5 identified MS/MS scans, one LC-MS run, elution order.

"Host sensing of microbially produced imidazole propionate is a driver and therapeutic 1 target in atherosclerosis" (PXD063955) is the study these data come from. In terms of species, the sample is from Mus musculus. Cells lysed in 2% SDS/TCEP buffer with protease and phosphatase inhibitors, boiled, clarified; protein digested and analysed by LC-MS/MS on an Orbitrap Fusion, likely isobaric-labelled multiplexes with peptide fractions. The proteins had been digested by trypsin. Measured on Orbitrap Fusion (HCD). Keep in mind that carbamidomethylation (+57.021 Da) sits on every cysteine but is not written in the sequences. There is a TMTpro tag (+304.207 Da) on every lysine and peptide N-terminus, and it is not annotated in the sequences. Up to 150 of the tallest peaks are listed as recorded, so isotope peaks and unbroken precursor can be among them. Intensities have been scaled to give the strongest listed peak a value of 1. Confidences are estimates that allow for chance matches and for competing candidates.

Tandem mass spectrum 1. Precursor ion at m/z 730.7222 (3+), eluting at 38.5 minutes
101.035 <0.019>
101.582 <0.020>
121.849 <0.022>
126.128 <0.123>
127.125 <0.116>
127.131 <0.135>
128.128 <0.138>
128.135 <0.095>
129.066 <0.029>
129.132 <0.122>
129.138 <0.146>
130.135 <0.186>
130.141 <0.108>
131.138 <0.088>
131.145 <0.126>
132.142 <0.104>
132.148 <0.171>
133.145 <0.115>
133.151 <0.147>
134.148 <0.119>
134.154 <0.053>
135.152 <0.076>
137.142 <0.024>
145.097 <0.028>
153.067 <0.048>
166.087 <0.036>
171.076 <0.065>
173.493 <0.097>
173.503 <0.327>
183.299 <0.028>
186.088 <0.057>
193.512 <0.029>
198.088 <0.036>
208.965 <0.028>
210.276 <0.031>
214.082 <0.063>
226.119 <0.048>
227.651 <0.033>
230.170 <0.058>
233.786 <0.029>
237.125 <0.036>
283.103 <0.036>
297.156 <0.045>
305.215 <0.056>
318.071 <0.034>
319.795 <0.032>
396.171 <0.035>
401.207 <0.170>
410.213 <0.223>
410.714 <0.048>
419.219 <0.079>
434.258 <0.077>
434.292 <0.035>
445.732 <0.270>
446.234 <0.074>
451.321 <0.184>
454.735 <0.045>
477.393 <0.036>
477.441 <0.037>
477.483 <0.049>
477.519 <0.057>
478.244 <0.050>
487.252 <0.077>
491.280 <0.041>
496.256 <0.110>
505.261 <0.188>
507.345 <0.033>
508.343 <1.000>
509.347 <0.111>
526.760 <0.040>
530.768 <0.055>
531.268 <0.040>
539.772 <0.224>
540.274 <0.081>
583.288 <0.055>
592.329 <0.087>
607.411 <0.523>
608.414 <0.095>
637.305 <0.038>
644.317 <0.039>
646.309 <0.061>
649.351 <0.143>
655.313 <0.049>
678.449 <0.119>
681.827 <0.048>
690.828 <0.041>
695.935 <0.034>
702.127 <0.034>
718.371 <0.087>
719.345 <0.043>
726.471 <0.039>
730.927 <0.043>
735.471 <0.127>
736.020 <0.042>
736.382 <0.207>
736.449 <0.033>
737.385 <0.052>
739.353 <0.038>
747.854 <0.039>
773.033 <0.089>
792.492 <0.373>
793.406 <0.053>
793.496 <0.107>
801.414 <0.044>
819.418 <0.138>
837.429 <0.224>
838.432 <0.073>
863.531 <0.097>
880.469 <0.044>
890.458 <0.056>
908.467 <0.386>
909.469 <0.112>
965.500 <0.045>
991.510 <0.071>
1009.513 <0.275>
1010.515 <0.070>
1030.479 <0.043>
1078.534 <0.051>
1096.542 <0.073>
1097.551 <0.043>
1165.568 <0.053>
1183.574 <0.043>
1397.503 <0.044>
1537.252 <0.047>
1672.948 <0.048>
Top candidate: EGTGSTATSSGSAGGAVGK [0.99]
Measured neutral mass: 2189.145 Da
Peak annotations: 508.343 y2, 607.411 y3, 908.467 b7, 792.492 y6, 1009.513 b8, 837.429 b6, 736.382 b5, 130.135 reporter, 451.321 y1, 132.148 reporter, 133.151 reporter, 129.138 reporter, 649.351 b4, 128.128 reporter, 819.418 b6-18, 127.131 reporter, 735.471 y5, 131.145 reporter, 126.128 reporter, 129.132 reporter, 678.449 y4, 134.148 reporter, 127.125 reporter, 133.145 reporter, 909.469 b7 iso1, 509.347 y2 iso1, 130.141 reporter, 793.496 y6 iso1, 132.142 reporter, 863.531 y7, 608.414 y3 iso1, 128.135 reporter, 131.138 reporter, 592.329 b3, 718.371 b5-18, 434.258 b1, 135.152 reporter, 1096.542 b9, 838.432 b6 iso1, 991.510 b8-18, 1010.515 b8 iso1, 186.088 internal AGG, 305.215 intact tag, 890.458 b7-18, 134.154 reporter, 1165.568 b10-18, 737.385 b5 iso1, 1078.534 b9-18, 880.469 a7, 1097.551 b9 iso1, 1183.574 b10, 491.280 b2, 434.292 y1-17, 129.066 internal AG

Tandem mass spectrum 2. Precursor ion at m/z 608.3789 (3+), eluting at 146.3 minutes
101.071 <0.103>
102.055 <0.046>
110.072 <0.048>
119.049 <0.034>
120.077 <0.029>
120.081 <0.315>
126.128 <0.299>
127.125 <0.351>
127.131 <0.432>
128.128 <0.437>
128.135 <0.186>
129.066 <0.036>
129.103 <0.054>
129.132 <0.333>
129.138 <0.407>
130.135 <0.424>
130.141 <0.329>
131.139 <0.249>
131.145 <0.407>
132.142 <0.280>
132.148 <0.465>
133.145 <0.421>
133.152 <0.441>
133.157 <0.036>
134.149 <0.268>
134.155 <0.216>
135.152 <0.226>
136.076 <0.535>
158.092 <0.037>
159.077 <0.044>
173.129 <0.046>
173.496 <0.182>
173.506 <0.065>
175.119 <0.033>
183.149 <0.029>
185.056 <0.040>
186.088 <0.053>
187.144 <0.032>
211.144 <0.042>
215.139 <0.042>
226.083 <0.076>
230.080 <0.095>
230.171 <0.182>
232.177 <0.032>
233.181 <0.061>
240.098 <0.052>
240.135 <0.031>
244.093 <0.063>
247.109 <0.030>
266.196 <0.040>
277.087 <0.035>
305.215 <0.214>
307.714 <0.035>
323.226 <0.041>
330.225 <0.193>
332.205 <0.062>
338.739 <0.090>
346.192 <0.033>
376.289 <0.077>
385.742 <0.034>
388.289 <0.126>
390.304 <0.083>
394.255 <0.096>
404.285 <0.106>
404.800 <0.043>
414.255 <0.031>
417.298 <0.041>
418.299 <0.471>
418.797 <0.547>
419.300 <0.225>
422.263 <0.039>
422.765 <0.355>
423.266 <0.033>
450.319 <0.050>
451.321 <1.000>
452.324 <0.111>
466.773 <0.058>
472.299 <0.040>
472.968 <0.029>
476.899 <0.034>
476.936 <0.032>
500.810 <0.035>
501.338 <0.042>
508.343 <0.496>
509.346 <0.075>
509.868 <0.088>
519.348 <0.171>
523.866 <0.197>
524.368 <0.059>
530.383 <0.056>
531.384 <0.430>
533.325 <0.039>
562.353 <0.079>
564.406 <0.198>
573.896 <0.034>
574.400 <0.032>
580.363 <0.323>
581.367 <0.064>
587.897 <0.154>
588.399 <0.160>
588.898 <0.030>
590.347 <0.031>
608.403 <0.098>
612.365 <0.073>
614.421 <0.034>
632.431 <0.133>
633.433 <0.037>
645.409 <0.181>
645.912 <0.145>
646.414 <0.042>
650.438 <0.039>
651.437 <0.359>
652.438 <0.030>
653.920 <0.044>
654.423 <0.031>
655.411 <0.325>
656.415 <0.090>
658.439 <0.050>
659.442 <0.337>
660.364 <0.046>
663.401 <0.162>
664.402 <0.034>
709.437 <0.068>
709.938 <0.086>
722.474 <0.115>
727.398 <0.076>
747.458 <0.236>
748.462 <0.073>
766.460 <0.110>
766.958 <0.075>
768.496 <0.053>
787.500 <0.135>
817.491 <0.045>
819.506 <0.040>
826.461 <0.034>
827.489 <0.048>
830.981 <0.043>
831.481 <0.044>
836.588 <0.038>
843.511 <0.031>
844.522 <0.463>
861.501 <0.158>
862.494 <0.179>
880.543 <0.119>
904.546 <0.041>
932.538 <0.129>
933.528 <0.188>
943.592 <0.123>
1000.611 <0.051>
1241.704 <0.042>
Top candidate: LLQQGVGTASIK [0.99]
Protein's organism: Mus musculus | Measured neutral mass: 1822.115 Da
Peak annotations: 451.321 y1, 418.299 b1, 132.148 reporter, 844.522 b5, 133.152 reporter, 128.128 reporter, 127.131 reporter, 531.384 b2, 130.135 reporter, 133.145 reporter, 131.145 reporter, 129.138 reporter, 651.437 y3, 127.125 reporter, 659.442 b3, 129.132 reporter, 130.141 reporter, 126.128 reporter, 132.142 reporter, 134.149 reporter, 131.139 reporter, 135.152 reporter, 419.300 b1 iso1, 134.155 reporter, 305.215 intact tag, 564.406 y2, 128.135 reporter, 787.500 b4, 943.592 b6, 880.543 y6, 722.474 y4, 452.324 y1 iso1, 101.071 Imm-Q, 390.304 a1, 1000.611 b7, 827.489 b5-17, 133.157 reporter, 652.438 y3 iso1

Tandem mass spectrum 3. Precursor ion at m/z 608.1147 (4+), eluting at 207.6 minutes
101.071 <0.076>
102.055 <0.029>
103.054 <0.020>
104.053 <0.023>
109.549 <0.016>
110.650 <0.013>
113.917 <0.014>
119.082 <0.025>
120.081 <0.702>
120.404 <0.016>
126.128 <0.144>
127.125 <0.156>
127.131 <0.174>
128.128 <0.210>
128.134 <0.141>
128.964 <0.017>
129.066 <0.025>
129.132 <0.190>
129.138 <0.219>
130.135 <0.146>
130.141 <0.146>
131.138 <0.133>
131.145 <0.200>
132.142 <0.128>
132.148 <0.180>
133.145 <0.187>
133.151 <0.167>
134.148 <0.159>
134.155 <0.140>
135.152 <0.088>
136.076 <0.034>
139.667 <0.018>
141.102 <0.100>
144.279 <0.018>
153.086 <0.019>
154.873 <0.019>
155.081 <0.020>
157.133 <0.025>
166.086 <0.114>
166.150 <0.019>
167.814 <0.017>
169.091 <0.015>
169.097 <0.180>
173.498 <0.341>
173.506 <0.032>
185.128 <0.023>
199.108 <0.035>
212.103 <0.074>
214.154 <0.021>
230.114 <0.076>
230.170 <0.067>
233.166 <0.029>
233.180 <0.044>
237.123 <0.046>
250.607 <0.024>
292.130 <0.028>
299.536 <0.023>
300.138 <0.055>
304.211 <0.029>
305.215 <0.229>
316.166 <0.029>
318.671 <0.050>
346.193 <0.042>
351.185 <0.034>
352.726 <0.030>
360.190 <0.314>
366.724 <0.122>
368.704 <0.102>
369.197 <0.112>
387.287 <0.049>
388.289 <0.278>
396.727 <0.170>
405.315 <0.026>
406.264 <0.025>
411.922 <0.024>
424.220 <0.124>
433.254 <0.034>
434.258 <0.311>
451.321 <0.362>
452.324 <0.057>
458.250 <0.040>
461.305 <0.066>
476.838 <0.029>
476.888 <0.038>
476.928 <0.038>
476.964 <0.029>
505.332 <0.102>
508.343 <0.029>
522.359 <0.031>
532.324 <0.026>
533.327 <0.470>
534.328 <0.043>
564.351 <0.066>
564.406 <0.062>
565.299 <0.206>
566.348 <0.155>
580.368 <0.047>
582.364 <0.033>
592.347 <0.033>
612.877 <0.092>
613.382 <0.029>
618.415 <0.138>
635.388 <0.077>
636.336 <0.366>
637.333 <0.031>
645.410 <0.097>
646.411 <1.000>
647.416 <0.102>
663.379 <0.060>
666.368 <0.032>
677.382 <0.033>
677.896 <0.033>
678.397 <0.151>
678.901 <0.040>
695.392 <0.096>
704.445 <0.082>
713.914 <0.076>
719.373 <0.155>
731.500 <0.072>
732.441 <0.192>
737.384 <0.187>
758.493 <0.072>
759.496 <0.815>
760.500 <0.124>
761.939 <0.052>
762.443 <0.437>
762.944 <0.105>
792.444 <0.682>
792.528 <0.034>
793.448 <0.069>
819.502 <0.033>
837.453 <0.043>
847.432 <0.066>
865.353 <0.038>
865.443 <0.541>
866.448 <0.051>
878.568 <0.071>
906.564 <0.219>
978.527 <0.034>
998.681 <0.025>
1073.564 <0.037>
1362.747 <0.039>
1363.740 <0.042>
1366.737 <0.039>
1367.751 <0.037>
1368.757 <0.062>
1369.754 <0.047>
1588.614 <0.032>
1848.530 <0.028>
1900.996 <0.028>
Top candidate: EVLLFPAMKPEDK [0.99]
Protein's organism: Mus musculus | Measured neutral mass: 2428.430 Da
Peak annotations: 646.411 b3, 759.496 b4, 120.081 Imm-F, 792.444 y4, 533.327 b2, 762.443 y8(2+), 451.321 y1, 434.258 b1, 305.215 intact tag, 129.138 reporter, 906.564 b5, 128.128 reporter, 131.145 reporter, 732.441 internal PAMK, 129.132 reporter, 133.145 reporter, 169.097 internal PA, 132.148 reporter, 127.131 reporter, 396.727 y4(2+), 133.151 reporter, 134.148 reporter, 127.125 reporter, 566.348 y2, 678.397 y6(2+), 130.141 reporter, 130.135 reporter, 126.128 reporter, 128.134 reporter, 134.155 reporter, 618.415 a3, 131.138 reporter, 132.142 reporter, 760.500 b4 iso1, 762.944 y8(2+) iso1, 647.416 b3 iso1, 505.332 a2, 141.102 internal PA-28, 695.392 y3, 612.877 y5(2+), 135.152 reporter, 635.388 internal AMK, 713.914 y7(2+), 731.500 a4, 878.568 a5, 793.448 y4 iso1, 564.351 internal MK, 452.324 y1 iso1, 300.138 internal PAM, 534.328 b2 iso1, 678.901 y6(2+) iso1, 677.382 y3-18, 819.502 b9(2+), 316.166 internal FPA, 613.382 y5(2+) iso1, 102.055 Imm-E, 406.264 a1, 104.053 Imm-M

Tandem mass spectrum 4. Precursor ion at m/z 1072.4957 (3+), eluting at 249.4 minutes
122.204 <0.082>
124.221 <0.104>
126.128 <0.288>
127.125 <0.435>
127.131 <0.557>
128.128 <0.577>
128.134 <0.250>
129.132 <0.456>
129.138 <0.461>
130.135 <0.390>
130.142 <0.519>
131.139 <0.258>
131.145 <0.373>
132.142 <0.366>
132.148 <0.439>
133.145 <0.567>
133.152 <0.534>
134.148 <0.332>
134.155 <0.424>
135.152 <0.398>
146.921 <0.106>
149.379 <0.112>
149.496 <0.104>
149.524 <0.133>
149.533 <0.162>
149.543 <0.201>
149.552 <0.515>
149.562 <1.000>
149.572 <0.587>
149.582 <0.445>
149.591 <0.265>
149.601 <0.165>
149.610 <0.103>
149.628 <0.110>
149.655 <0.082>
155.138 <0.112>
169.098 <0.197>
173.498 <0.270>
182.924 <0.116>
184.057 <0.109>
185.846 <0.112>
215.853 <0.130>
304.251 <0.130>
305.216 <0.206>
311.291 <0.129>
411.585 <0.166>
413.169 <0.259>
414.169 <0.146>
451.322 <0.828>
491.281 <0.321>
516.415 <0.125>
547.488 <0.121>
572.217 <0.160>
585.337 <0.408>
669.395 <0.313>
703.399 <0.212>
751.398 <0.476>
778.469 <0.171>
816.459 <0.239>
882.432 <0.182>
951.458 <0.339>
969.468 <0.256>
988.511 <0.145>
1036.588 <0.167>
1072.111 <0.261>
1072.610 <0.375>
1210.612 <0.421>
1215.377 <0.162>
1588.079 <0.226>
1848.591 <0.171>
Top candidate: GEPYMSIQPAEDPDDYDDGFSMK [0.90]
Protein's organism: Mus musculus | Measured neutral mass: 3214.465 Da
Peak annotations: 451.322 y1, 128.128 reporter, 133.145 reporter, 127.131 reporter, 133.152 reporter, 130.142 reporter, 751.398 b4, 129.138 reporter, 129.132 reporter, 132.148 reporter, 127.125 reporter, 134.155 reporter, 1210.612 b8, 135.152 reporter, 130.135 reporter, 131.145 reporter, 132.142 reporter, 951.458 b6-18, 134.148 reporter, 491.281 b2, 669.395 y3, 126.128 reporter, 413.169 internal PAED, 131.139 reporter, 969.468 b6, 128.134 reporter, 816.459 y4, 305.216 intact tag, 882.432 b5, 414.169 internal PAED iso1, 988.511 y6

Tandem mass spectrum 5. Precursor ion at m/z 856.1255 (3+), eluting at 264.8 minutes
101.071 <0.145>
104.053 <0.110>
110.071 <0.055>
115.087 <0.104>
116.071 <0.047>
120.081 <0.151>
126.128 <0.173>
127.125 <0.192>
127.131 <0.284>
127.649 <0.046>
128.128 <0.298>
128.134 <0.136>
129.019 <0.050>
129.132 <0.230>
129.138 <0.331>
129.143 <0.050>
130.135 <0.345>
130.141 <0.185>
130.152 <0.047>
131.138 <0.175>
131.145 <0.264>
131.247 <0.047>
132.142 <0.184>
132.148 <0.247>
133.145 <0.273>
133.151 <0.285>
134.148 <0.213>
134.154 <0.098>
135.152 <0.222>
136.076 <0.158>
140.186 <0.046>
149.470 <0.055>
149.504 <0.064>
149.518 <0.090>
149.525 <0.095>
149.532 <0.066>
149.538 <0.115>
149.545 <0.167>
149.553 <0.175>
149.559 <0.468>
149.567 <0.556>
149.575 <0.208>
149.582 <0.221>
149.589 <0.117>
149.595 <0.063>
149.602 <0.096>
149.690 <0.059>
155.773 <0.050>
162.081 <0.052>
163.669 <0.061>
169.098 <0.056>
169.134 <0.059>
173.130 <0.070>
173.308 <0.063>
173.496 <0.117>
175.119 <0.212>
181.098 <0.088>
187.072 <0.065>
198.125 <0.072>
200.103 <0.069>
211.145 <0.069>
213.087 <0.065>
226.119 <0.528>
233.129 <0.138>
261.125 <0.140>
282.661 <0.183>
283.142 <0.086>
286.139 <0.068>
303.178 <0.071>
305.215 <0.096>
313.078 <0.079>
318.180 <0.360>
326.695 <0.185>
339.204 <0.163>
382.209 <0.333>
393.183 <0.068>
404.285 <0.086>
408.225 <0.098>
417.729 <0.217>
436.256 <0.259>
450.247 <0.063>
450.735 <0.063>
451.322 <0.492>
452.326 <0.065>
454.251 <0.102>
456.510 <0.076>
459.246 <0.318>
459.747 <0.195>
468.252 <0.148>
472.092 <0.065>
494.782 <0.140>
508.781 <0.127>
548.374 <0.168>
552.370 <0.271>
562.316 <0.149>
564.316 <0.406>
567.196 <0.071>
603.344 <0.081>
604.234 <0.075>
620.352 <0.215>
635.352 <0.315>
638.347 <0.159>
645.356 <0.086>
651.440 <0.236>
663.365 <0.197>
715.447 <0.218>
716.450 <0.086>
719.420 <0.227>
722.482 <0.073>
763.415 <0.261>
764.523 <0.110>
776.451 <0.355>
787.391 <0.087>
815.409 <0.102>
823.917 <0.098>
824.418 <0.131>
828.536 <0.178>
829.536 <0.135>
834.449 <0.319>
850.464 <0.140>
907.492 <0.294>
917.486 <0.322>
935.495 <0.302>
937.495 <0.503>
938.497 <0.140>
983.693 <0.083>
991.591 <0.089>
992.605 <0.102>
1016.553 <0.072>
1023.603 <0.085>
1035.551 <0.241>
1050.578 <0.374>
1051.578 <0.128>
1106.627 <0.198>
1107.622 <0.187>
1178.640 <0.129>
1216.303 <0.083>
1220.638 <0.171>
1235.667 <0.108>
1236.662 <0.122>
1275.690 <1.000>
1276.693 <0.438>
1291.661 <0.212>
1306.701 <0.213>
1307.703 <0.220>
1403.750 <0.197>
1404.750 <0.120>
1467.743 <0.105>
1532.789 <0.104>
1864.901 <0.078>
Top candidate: MQAQATVEGAPQLSMVGLFQR [0.90]
Protein's organism: Mus musculus | Measured neutral mass: 2565.355 Da
Peak annotations: 1275.690 y11, 226.119 internal GAP, 937.495 y8, 1276.693 y11 iso1, 564.316 b2, 1050.578 y9, 318.180 internal GLF, 130.135 reporter, 129.138 reporter, 917.486 b6-18, 834.449 b5, 635.352 b3, 935.495 b6, 128.128 reporter, 133.151 reporter, 127.131 reporter, 133.145 reporter, 131.145 reporter, 763.415 b4, 436.256 b1, 132.148 reporter, 129.132 reporter, 719.420 y6, 135.152 reporter, 620.352 y5, 134.148 reporter, 1291.661 b10, 175.119 y1, 1403.750 y13, 127.125 reporter, 130.141 reporter, 132.142 reporter, 131.138 reporter, 126.128 reporter, 1220.638 b9, 339.204 internal PQL, 638.347 y11(2+), 120.081 Imm-F, 101.071 Imm-Q, 938.497 y8 iso1, 850.464 y7, 128.134 reporter, 1178.640 y10, 1051.578 y9 iso1, 1404.750 y13 iso1, 104.053 Imm-M, 1532.789 y14, 134.154 reporter, 305.215 intact tag, 1016.553 b7-18, 303.178 y2, 286.139 internal VEG, 450.247 y3, 129.143 reporter